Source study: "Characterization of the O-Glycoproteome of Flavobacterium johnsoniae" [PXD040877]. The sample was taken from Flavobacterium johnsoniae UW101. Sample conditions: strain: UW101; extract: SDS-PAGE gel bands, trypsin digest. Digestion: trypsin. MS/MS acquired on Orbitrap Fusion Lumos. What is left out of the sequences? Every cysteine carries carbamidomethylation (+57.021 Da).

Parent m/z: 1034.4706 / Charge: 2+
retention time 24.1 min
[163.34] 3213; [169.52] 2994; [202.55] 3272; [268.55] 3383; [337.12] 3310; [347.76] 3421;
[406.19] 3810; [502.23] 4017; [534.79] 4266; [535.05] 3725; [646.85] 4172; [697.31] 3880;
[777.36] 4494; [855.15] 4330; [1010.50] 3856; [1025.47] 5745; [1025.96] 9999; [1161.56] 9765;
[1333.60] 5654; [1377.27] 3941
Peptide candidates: {"QFKDTDGDGVIDKQDACR": "tentative, 60%"}
Measured neutral mass: 2066.927 Da
Annotated peaks: 1025.96 p-NH3^2 | 1161.56 y10 | 1025.47 p-H2O^2 | 1333.60 y12 | 777.36 y6 | 502.23 b4-NH3 | 406.19 y3